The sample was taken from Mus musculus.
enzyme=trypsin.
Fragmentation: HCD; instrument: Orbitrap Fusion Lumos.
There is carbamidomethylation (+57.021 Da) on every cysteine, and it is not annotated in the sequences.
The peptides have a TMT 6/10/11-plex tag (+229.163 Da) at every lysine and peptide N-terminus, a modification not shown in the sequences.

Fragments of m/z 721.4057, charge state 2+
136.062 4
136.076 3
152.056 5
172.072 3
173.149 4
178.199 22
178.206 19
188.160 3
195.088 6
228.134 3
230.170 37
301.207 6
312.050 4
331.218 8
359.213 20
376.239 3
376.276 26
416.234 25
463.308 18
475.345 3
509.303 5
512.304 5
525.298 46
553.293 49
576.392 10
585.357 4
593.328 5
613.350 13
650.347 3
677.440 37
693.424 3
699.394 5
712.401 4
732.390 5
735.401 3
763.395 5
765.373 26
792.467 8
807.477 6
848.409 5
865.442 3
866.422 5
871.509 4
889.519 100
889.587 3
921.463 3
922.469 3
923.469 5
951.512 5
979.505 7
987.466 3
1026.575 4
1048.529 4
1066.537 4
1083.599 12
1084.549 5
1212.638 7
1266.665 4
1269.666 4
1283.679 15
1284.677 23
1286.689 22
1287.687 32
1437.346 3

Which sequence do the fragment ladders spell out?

Precursor m/z 721.4057 at 2+ works out to 1440.797 Da neutral mass.

Series: y; read from: C-terminus; start: water plus a proton (19.018):
y1 376.276: +357.258 = K(+229.16)
y2 463.308: +87.032 = S
y3 576.392: +113.084 = L/I
y4 677.440: +101.048 = T
y5 792.467: +115.027 = D
y6 889.519: +97.052 = P
y7 1026.575: +137.056 = H
y8 1083.599: +57.024 = G
Remaining mass between the last y ion and MH+: 358.21 = E with the terminal +229.16

b ions: N-terminus first, starting mass one proton (1.007):
b1 359.213: +358.206 = E with the terminal +229.16
b2 416.234: +57.021 = G
b3 553.293: +137.059 = H
b4 650.347: +97.054 = P
b5 765.373: +115.026 = D
b6 866.422: +101.049 = T
b7 979.505: +113.083 = L/I
b8 1066.537: +87.032 = S
How far from the last b ion to MH+ minus water? 357.26 = K(+229.16)

Calculated mass 1440.798 Da; matched peptide EGHPDTLSK. Telling L from I takes more than these masses.

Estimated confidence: 99%
Peak labels: 195.088 [internal-GH], 230.170 [tag ion], 331.218 [a1], 359.213 [b1], 376.276 [y1], 416.234 [b2], 463.308 [y2], 525.298 [a3], 553.293 [b3], 576.392 [y3], 650.347 [b4], 677.440 [y4], 712.401 [precursor-H2O^2], 765.373 [b5], 792.467 [y5], 848.409 [b6-H2O], 866.422 [b6], 871.509 [y6-H2O], 889.519 [y6], 951.512 [a7], 979.505 [b7], 1026.575 [y7], 1048.529 [b8-H2O], 1066.537 [b8], 1083.599 [y8]